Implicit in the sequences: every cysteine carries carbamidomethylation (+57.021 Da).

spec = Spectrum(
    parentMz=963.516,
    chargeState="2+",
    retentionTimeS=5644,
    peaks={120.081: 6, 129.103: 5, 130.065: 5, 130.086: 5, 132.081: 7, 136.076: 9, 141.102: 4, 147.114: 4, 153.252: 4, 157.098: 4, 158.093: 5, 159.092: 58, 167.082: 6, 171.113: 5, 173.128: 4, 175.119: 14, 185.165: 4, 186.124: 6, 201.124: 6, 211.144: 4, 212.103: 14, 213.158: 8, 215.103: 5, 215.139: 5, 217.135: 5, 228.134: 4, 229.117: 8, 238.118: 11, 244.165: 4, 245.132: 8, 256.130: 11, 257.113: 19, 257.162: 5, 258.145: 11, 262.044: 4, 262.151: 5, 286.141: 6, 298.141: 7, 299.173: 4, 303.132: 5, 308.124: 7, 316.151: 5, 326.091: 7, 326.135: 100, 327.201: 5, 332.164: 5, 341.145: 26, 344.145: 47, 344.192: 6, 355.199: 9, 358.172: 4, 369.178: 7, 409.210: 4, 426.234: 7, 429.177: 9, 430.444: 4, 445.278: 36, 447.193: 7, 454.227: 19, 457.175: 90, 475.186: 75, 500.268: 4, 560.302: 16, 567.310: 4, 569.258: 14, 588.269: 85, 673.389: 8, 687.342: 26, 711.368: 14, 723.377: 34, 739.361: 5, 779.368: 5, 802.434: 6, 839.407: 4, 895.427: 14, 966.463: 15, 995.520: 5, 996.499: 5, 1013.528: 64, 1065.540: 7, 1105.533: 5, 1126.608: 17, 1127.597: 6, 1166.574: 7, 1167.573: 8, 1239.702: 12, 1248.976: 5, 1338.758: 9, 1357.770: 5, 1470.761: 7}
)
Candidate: (+27.99)-DLSMIVLLPNEIDGLQK
How sure: good, 90%
Modifications: formylation on the N-terminus; Matched intensity: 66%; Bond coverage: 12 of 16; Residues whose order the peaks leave open: D1-L2, P9-N10, G14-Q16
Fragment annotation: 129.103 [y(1)-H2O], 130.086 [y(1)-NH3], 147.114 [y(1)], 171.113 [internal GL], 173.128 [internal LS-CO], 185.165 [internal IV-CO], 201.124 [internal LS], 211.144 [internal LP], 212.103 [internal PN], 213.158 [internal IV], 217.135 [internal MI-CO], 229.117 [a(2)], 245.132 [internal MI], 257.113 [b(2)], 257.162 [y(2)-H2O], 258.145 [y(2)-NH3], 286.141 [internal IDG], 299.173 [internal GLQ], 316.151 [a(3)], 326.135 [b(3)-H2O], 332.164 [internal LSM], 341.145 [internal PNE], 344.145 [b(3)], 445.278 [y(4)], 447.193 [a(4)], 454.227 [internal LPNE], 457.175 [b(4)-H2O], 475.186 [b(4)], 560.302 [y(5)], 569.258 [internal PNEID], 588.269 [b(5)], 673.389 [y(6)], 687.342 [b(6)], 802.434 [y(7)], 995.520 [y(9)-H2O], 996.499 [y(9)-NH3], 1013.528 [y(9)], 1126.608 [y(10)], 1239.702 [y(11)], 1338.758 [y(12)]

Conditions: The digest was prepared with trypsin. For these measurements the instrument was Q Exactive HF.